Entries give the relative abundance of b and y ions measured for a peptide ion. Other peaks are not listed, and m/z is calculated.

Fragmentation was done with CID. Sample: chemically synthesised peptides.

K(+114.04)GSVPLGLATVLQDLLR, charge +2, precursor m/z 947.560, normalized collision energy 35
300.17   10 b2, 387.20   30 b3, 401.29   50 y3
433.76   20 b8++, 469.28   30 b9++, 479.29   10 y8++
486.27   260 b4, 514.81   30 y9++, 516.31   50 y4
569.33   20 b11++, 571.35   20 y10++, 583.32   20 b5
599.86   50 y11++, 625.88   60 b12++, 644.37   90 y5
656.40   40 y12++, 689.91   40 b13++, 696.40   80 b6
704.93   70 y13++, 747.42   60 b14++, 753.43   110 b7
754.46   130 y14++, 757.46   230 y6, 797.98   100 y15++
803.96   110 b15++, 826.49   80 y16++, 856.53   100 y7
860.50   60 b16++, 866.51   120 b8, 937.55   180 b9
957.57   100 y8, 1028.61   190 y9, 1038.59   50 b10
1137.66   120 b11, 1141.69   120 y10, 1198.72   190 y11
1250.75   60 b12, 1311.80   40 y12, 1378.81   50 b13
1408.85   999 y13, 1493.83   20 b14, 1507.92   40 y14
1594.95   30 y15, 1606.92   20 b15, 1651.97   350 y16
1720.00   30 b16

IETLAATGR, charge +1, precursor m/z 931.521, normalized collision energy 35
333.19   20 y3, 344.18   30 b3, 404.23   30 y4
457.27   20 b4, 475.26   50 y5, 528.30   40 b5
588.35   50 y6, 599.34   30 b6, 689.39   999 y7
700.39   30 b7, 757.41   30 b8, 818.44   20 y8

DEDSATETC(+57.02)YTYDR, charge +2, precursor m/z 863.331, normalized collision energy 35
245.08   20 b2, 290.15   60 y2, 360.10   60 b3
447.14   90 b4, 453.21   260 y3, 518.17   160 b5
554.26   430 y4, 604.75   10 y9++, 619.22   150 b6
683.78   50 y11++, 717.32   300 y5, 741.30   180 y12++
748.26   240 b7, 849.31   140 b8, 877.35   420 y6
978.40   999 y7, 1009.34   100 b9, 1107.44   480 y8
1172.40   190 b10, 1208.49   799 y9, 1273.45   140 b11
1279.53   200 y10, 1366.56   80 y11, 1436.52   60 b12
1481.58   20 y12, 1551.54   50 b13